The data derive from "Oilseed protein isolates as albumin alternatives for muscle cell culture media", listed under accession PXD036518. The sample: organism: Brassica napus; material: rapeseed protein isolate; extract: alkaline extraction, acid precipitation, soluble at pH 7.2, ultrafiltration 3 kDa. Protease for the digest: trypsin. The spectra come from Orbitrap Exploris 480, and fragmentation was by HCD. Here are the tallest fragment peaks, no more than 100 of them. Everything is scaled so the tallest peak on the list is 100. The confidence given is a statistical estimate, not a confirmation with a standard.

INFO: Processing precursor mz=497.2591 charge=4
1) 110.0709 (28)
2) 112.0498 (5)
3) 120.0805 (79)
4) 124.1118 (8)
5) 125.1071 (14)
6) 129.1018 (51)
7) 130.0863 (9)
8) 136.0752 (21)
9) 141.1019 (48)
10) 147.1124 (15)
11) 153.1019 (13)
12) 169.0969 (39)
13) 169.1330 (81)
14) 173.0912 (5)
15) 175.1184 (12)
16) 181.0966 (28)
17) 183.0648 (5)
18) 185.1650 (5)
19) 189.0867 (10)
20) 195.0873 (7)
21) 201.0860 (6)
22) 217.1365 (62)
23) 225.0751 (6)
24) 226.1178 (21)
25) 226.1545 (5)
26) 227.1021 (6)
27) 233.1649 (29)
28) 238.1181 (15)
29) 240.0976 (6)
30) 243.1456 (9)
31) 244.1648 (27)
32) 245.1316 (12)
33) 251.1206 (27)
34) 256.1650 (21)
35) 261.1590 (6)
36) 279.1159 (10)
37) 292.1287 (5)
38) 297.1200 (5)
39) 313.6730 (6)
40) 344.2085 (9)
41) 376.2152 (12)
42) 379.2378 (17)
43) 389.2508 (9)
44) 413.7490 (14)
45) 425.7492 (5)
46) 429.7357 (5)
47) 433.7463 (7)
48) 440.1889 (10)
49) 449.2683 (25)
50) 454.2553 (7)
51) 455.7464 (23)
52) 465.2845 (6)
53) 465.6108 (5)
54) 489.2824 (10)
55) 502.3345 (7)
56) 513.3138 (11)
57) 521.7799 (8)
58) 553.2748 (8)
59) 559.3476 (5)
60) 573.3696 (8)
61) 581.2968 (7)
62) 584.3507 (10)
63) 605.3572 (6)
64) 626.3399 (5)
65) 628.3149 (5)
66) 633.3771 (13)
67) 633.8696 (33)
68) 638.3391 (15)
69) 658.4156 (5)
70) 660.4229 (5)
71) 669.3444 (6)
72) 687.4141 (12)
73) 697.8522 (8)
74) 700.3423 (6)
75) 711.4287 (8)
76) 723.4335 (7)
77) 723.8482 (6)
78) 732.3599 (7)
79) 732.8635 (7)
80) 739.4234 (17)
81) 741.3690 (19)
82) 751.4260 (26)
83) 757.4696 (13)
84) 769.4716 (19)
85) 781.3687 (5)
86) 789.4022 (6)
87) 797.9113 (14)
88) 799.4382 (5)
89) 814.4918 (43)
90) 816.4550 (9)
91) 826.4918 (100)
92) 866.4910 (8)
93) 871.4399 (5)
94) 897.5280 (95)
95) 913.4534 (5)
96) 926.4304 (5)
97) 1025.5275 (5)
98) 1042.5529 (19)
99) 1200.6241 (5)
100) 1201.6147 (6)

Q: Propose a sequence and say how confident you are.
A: LMFLSGHGTPEENALNKK
Confidence: almost certain, 99%

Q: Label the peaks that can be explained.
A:
F immonium	120.0805
a2	217.1365
y1-18	129.1018
H immonium	110.0709
y9	1042.5529
y14^2	741.3690
y1	147.1124
y15^2	797.9113
b2	245.1316
y6	687.4141
y1-17	130.0863
y7	816.4550
y3	389.2508
y6^2	344.2085
y13^2	697.8522
y5	573.3696
y9^2	521.7799
y16^3	581.2968
y14-17^2	732.8635
y4	502.3345
y14-18^2	732.3599
y12^2	669.3444
y15-17^2	789.4022
y11	1200.6241
y9-17	1025.5275
y7-17	799.4382
y16^2	871.4399

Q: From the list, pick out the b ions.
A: b2.